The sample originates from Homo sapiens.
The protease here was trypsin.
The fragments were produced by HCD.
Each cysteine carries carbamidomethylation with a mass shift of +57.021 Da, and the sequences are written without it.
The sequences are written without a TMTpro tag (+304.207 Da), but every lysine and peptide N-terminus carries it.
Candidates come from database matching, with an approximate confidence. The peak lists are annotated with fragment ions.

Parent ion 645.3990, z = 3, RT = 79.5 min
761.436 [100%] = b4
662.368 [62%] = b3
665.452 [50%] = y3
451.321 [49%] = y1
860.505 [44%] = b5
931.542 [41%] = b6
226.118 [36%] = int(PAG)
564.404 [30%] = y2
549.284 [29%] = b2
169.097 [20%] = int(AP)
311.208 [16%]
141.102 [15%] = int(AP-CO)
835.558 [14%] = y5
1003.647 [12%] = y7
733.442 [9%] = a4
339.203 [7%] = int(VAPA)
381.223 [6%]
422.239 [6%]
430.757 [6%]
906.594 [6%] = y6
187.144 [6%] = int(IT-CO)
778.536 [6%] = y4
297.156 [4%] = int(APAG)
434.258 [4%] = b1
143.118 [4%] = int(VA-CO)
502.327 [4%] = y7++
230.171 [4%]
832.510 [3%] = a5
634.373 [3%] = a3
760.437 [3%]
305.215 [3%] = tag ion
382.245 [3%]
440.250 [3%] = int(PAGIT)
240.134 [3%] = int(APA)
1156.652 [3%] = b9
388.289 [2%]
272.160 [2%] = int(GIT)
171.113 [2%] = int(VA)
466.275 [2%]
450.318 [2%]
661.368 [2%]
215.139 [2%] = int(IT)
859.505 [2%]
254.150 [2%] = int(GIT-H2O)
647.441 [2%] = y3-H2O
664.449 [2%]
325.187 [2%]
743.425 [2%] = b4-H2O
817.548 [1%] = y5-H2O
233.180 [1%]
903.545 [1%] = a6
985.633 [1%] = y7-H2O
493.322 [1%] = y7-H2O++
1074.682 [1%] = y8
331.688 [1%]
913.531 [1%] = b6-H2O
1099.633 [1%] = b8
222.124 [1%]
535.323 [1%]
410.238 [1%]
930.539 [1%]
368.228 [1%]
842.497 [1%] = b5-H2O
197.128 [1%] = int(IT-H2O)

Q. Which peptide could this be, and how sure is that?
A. EDLVVAPAGITLK - 0.99